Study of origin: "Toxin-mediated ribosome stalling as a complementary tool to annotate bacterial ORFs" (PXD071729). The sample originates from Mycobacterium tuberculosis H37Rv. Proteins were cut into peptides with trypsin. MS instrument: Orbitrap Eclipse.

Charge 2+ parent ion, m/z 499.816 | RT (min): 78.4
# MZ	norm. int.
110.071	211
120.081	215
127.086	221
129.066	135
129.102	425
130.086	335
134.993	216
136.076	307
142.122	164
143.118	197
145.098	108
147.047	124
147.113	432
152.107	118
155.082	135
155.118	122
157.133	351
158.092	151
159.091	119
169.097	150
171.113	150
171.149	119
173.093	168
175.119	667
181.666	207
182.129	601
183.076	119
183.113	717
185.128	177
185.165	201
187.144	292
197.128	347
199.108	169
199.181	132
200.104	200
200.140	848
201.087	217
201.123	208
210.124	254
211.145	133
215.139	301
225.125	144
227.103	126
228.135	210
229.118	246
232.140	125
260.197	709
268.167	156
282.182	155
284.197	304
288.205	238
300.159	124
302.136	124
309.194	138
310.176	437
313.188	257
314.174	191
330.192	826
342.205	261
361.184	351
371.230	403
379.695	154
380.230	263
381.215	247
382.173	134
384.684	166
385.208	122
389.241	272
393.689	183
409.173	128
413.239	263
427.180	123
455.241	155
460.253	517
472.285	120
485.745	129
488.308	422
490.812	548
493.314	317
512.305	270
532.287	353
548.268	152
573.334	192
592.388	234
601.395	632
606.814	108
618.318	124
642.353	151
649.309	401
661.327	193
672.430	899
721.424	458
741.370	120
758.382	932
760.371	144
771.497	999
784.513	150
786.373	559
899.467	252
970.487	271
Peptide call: QVVALVEIK
Estimated probability: 0.99
Monoisotopic mass: 997.6172 Da
Matched intensity: 37%
Bond coverage: 7 of 8
From protein: Polyphosphate kinase (ppk, P9WHV9)
Position in protein: 451-459
Taxon: Mycobacterium tuberculosis
Residues the ladder does not order: Q1-V2
Annotation: y1-18 (129.10); y1-17 (130.09); y1 (147.11); a2 (200.14); b2-18 (210.12); b2 (228.14); y2 (260.20); int. VAL (284.20); b3-18 (309.19); b3-17 (310.18); int. LVE (342.21); y3-18 (371.23); b4-18 (380.23); b4-17 (381.22); y3 (389.24); int. ALVE (413.24); y4 (488.31); precursor-18^2 (490.81); b5-18 (493.31); b6-18 (592.39); y5 (601.40); y6 (672.43); b7-18 (721.42); y7 (771.50)
Looks chimeric with: GAALIQAIPEATQGR, charge 3, m/z 499.28; its peaks: b2 (129.07); y1 (175.12); b3 (200.10); y2 (232.14); b4 (313.19); y5 (532.29); y6 (661.33); y7 (758.38)